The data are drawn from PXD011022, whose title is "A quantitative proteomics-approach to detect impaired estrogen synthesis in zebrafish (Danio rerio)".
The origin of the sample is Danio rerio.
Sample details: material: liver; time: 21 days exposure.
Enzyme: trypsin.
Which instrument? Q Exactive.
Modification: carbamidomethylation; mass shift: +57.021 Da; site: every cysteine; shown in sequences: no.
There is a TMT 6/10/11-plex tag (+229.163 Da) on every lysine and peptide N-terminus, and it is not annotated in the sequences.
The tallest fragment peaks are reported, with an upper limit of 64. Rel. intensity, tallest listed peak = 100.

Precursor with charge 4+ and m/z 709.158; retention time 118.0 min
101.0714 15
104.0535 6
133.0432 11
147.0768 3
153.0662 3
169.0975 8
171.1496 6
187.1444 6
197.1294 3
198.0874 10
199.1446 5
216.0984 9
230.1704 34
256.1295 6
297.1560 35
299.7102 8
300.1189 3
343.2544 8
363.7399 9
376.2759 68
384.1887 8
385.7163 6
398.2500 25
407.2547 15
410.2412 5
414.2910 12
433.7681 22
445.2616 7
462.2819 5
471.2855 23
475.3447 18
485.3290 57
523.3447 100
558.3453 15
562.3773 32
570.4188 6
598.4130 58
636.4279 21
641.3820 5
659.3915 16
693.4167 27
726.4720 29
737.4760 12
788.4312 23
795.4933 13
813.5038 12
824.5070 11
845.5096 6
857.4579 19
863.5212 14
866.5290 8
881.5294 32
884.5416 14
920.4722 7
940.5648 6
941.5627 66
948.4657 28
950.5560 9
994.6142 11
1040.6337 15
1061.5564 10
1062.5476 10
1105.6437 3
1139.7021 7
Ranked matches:
#1 IAALQSAGVVVSMSPAQLGSTIFK, 0.99
Modifications: only the fixed ones
Molecular formula: C122[13C]8H219N29[15N]2O36S
Calculated mass: 2832.6189 Da
Bond coverage: 17 of 23
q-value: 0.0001
Protein match: Succinate--CoA ligase [ADP/GDP-forming] subunit alpha, mitochondrial (suclg1, Q66I58)
Location: 293-316
Taxon: Danio rerio
Peak labels:
101.0714 15 Q immonium
104.0535 6 M immonium
133.0432 11 none
147.0768 3 none
153.0662 3 none
169.0975 8 int. PA
171.1496 6 int. VV-28
187.1444 6 none
197.1294 3 none
198.0874 10 int. QS-18
199.1446 5 int. VV
216.0984 9 int. QS
230.1704 34 cleaved tag
256.1295 6 int. SPA
297.1560 35 int. PAQ
299.7102 8 none
300.1189 3 none
343.2544 8 b1
363.7399 9 none
376.2759 68 y1
384.1887 8 int. SPAQ
385.7163 6 none
398.2500 25 none
407.2547 15 none
410.2412 5 int. PAQL
414.2910 12 b2
433.7681 22 none
445.2616 7 none
462.2819 5 none
471.2855 23 none
475.3447 18 none
485.3290 57 b3
523.3447 100 y2
558.3453 15 none
562.3773 32 none
570.4188 6 a4
598.4130 58 b4
636.4279 21 y3
641.3820 5 none
659.3915 16 none
693.4167 27 none
726.4720 29 b5
737.4760 12 y4
788.4312 23 none
795.4933 13 b6-18
813.5038 12 b6
824.5070 11 y5
845.5096 6 none
857.4579 19 none
863.5212 14 y6-18
866.5290 8 b7-18
881.5294 32 y6
884.5416 14 b7
920.4722 7 none
940.5648 6 none
941.5627 66 b8
948.4657 28 none
950.5560 9 none
994.6142 11 y7
1040.6337 15 b9
1061.5564 10 none
1062.5476 10 none
1105.6437 3 y8-17
1139.7021 7 b10